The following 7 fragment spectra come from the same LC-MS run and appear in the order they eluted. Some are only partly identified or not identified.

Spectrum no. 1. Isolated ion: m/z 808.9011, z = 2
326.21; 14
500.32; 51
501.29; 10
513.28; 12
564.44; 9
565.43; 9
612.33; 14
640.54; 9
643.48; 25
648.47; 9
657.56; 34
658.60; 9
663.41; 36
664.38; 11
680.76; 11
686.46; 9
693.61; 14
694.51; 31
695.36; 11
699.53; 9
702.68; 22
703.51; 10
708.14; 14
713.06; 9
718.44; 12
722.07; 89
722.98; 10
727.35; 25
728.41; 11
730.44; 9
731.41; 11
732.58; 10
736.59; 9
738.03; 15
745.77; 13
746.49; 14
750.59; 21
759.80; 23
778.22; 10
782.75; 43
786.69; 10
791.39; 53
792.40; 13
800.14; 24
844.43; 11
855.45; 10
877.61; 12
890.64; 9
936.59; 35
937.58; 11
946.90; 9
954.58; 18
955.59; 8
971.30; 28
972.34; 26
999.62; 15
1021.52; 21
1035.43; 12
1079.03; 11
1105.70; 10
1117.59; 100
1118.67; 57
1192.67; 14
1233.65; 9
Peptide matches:
* (+26)-HGYEVDKVYPVEGV, moderate, 75%
Assignments: 500.32 (y5); 663.41 (y6 +Y); 890.64 (y8 +KV); 1233.65 (y11 +EVD); 513.28 (b4); 612.33 (b5 +V); 727.35 (b6 +D); 855.45 (b7 +K); 954.58 (b8 +V); 1117.59 (b9 +Y); 657.56 (b11^2+ +PV); 722.07 (b12^2+ +E); 936.59 (b8-H2O); 800.14 (prec-H2O^2+); 501.29 (y5 isotope); 664.38 (y6 isotope); 728.41 (b6 isotope); 937.58 (b8-H2O isotope); 955.59 (b8 isotope); 1118.67 (b9 isotope)

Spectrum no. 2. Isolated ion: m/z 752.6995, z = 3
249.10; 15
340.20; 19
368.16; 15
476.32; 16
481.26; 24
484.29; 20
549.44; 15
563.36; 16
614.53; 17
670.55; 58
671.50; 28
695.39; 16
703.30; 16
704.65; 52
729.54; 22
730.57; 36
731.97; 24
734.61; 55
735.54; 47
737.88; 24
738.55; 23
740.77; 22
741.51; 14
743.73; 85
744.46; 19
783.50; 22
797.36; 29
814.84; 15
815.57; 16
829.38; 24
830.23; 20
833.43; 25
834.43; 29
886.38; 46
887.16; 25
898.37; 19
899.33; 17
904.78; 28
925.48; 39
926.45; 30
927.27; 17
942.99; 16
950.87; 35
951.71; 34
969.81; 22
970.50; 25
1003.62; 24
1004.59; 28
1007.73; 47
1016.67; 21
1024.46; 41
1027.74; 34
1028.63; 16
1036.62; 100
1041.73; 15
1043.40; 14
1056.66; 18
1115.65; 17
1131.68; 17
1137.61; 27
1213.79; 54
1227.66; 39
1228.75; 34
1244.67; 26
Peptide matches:
* ALGYGIHGEQVDGNDPLAMYK(+8), very high, 99%
Formula: C93[13C]6H150N24[15N]2O32S | Calculated monoisotopic mass: 2255.0772 Da | Cleavages seen: 9 of 20 | Source protein: 2-oxoisovalerate dehydrogenase subunit alpha (NWMN_1423, A0A0H3K8A9) | Protein positions: 201-221 | Organism: Staphylococcus aureus
Assignments: 730.57 (y6); 1016.67 (y9 +GND); 1131.68 (y10 +D); 744.46 (y13^2+ +EQV); 1007.73 (y18^2+); 1036.62 (y19^2+ +G); 898.37 (b9); 563.36 (b11^2+ +QV); 904.78 (b18^2+); 969.81 (b19^2+ +M)

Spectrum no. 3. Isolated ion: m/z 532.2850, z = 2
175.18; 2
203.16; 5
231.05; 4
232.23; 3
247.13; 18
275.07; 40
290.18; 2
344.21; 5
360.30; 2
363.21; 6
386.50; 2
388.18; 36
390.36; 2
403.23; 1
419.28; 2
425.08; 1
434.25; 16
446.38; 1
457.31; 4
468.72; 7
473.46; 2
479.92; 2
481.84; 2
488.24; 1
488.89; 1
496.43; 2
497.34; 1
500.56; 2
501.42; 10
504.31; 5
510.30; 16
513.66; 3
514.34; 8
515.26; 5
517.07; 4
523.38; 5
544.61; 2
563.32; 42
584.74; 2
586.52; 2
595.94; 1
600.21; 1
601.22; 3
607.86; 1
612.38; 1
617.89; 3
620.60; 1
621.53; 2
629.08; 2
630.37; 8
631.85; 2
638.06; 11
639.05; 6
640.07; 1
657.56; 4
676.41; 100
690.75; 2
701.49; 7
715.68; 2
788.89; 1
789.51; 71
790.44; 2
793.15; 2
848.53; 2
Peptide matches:
* (+26)-TFIIEAMGR, high, 85%
Calculated monoisotopic mass: 1062.5532 Da | Cleavages seen: 7 of 8 | Source protein: ATP-dependent 6-phosphofructokinase (pfkA, A6QHN3) | Protein positions: 165-173 | Organism: Staphylococcus aureus
Assignments: 175.18 (y1 +R); 232.23 (y2 +G); 363.21 (y3 +M); 434.25 (y4 +A); 563.32 (y5 +E); 676.41 (y6 +I); 789.51 (y7 +I); 275.07 (b2 +(+26)-TF); 388.18 (b3 +I); 501.42 (b4 +I); 630.37 (b5 +E); 701.49 (b6 +A); 247.13 (a2); 473.46 (a4); 523.38 (prec-H2O^2+); 790.44 (y7 isotope)

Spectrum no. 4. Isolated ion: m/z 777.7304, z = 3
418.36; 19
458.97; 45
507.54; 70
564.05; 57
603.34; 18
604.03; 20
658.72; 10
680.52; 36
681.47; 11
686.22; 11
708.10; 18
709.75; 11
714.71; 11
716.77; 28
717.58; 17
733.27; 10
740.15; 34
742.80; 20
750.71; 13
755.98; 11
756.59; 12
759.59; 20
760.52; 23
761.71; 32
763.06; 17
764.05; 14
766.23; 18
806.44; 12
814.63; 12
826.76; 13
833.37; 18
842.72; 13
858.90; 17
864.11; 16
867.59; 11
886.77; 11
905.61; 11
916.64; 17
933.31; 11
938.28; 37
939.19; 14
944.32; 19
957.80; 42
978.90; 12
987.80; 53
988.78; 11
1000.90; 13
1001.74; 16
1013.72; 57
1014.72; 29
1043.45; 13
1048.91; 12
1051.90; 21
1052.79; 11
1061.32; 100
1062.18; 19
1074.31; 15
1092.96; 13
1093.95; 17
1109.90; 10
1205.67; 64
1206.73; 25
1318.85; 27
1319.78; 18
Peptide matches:
* (+26)-IAFSC(cam)VEKEDIPHVFDSIAK, moderate, 65%
Assignments: 418.36 (y4); 680.52 (y6 +FD); 916.64 (y8 +HV); 458.97 (y8^2+); 1013.72 (y9 +P); 507.54 (y9^2+); 564.05 (y10^2+ +I); 686.22 (y12^2+ +ED); 814.63 (y14^2+ +EK); 864.11 (y15^2+ +V); 944.32 (y16^2+ +C(cam)); 987.80 (y17^2+ +S); 1061.32 (y18^2+ +F); 1205.67 (b10); 603.34 (b10^2+); 1318.85 (b11 +I); 826.76 (b14^2+ +PHV); 957.80 (b16^2+ +FD); 681.47 (y6 isotope); 1014.72 (y9 isotope); 1206.73 (b10 isotope); 1319.78 (b11 isotope)

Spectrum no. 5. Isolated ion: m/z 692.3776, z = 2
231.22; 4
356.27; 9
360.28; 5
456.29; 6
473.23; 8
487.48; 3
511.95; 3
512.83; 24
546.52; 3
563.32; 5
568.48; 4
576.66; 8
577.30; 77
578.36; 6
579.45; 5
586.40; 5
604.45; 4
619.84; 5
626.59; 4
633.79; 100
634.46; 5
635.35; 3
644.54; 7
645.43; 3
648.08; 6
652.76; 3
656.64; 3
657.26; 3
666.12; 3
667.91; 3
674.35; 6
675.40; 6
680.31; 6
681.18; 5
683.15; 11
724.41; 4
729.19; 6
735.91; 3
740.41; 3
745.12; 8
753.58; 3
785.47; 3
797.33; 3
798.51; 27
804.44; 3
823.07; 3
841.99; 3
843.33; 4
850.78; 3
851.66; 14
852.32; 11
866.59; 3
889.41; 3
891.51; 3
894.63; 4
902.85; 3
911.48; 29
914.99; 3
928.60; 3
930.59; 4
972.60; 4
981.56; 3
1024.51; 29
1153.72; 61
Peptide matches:
* (+26)-RGDGAESVIIELV, moderate, 65%
Assignments: 231.22 (y2 +LV); 360.28 (y3 +E); 473.23 (y4 +I); 586.40 (y5 +I); 972.60 (y9); 798.51 (b8); 911.48 (b9 +I); 1024.51 (b10 +I); 512.83 (b10^2+); 1153.72 (b11 +E); 577.30 (b11^2+); 633.79 (b12^2+ +L); 683.15 (prec-H2O^2+)

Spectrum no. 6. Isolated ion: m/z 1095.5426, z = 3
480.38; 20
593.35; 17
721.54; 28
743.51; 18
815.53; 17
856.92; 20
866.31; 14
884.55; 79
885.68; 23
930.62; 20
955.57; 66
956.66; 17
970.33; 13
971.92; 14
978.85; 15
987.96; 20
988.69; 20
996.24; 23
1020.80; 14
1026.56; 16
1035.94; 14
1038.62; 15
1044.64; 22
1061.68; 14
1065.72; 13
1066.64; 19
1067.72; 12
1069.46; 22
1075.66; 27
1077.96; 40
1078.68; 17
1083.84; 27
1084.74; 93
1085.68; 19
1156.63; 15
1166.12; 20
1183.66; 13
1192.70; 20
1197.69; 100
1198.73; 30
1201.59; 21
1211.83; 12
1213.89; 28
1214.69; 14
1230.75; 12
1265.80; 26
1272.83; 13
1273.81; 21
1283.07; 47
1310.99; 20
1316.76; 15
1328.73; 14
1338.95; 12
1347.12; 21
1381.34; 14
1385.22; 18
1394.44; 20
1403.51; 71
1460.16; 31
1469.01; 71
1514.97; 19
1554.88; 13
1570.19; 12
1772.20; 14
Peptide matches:
* ATNALKESN(deam)GLIDSVTDDEILEAYQLMTTK, moderate, 70%
* ATN(deam)ALKESNGLIDSVTDDEILEAYQLMTTK, very low, 10%
Assignments for the leading candidate: 480.38 (y4); 593.35 (y5 +L); 721.54 (y6 +Q); 884.55 (y7 +Y); 955.57 (y8 +A); 1084.74 (y9 +E); 1197.69 (y10 +L); 1310.99 (y11 +I); 1554.88 (y13 +DE); 1038.62 (y28^3+); 815.53 (b8); 930.62 (b9 +N(deam)); 1213.89 (b12 +GLI); 1328.73 (b13 +D); 1514.97 (b15 +SV); 866.31 (b17^2+ +TD); 1044.64 (b20^2+ +DEI); 1283.07 (b24^2+); 1347.12 (b25^2+ +Q); 1403.51 (b26^2+ +L); 1469.01 (b27^2+ +M); 1570.19 (b29^2+ +TT); 1273.81 (b24-H2O^2+); 1394.44 (b26-H2O^2+); 885.68 (y7 isotope); 956.66 (y8 isotope); 1085.68 (y9 isotope); 1198.73 (y10 isotope)

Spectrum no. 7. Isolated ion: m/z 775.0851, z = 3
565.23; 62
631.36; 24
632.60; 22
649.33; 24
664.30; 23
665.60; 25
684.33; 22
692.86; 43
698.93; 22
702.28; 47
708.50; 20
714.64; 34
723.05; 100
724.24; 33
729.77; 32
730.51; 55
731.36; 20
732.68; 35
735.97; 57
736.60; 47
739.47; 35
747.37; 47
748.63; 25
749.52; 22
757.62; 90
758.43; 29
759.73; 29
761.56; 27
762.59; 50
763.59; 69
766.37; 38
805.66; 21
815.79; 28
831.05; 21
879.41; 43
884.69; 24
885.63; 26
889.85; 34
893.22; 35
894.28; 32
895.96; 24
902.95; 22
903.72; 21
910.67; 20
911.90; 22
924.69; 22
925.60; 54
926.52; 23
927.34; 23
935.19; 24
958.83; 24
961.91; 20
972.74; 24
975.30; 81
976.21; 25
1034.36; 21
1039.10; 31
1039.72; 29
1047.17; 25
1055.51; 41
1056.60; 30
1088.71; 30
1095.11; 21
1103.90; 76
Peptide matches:
* (+26)-VLINVVNFYENLLNNYKEV, very low, 35%
Assignments: 766.37 (y6); 879.41 (y7 +L); 565.23 (b5); 664.30 (b6 +V); 925.60 (b8 +NF); 1088.71 (b9 +Y); 723.05 (b12^2+ +ENL); 975.30 (b16^2+); 1039.10 (b17^2+ +K); 1103.90 (b18^2+ +E); 926.52 (b8 isotope)

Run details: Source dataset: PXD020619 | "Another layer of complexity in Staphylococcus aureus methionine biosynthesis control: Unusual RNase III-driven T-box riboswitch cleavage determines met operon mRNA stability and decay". Derived from Staphylococcus aureus subsp. aureus str. Newman. Enzyme: trypsin. These are CID spectra. Fragment tolerance: 0.5 m/z.